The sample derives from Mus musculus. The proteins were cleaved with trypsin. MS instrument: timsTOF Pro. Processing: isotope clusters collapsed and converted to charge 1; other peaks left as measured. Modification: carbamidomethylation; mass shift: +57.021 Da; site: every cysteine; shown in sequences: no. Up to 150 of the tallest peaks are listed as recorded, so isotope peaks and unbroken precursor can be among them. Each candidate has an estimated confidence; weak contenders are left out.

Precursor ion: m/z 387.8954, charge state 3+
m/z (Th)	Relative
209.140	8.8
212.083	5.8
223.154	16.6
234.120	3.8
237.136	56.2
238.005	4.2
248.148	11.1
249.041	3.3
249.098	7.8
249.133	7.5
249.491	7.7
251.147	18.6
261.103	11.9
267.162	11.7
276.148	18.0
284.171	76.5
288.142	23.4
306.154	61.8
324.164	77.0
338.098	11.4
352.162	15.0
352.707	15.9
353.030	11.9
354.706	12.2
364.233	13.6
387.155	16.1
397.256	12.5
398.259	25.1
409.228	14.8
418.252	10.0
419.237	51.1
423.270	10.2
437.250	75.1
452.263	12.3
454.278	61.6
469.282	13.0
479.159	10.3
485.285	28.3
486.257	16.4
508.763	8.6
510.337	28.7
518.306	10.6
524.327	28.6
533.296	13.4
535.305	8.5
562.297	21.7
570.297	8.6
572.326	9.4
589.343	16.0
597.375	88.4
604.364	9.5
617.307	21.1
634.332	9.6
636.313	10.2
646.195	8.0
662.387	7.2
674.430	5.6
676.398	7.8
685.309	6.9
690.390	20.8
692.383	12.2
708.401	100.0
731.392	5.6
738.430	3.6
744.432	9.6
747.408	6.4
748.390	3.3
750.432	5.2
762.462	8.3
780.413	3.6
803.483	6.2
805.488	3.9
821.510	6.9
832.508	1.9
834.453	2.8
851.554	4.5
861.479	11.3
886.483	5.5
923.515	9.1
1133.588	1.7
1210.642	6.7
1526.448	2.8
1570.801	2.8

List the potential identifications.
  HVSLQSLLHK (0.99)

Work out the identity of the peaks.
284.171 [y2] | 397.256 [y3] | 510.337 [y4] | 597.375 [y5] | 237.136 [b2] | 324.164 [b3] | 437.250 [b4] | 708.401 [y6-NH3] | 354.706 [y6-NH3++] | 454.278 [y8-H2O++] | 306.154 [b3-H2O] | 419.237 [b4-H2O] | 634.332 [b6-H2O] | 747.408 [b7-H2O] | 748.390 [b7-NH3] | 861.479 [b8-NH3] | 209.140 [a2] | 364.233 [LLH internal]

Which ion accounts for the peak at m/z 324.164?
For m/z 324.164, the assignment is b3: the first 3 residues (HVS), charge 1+.

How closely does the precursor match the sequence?
We calculate m/z 387.8961, so the error is -1.9 ppm.

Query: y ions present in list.
y2, y3, y4 and y5.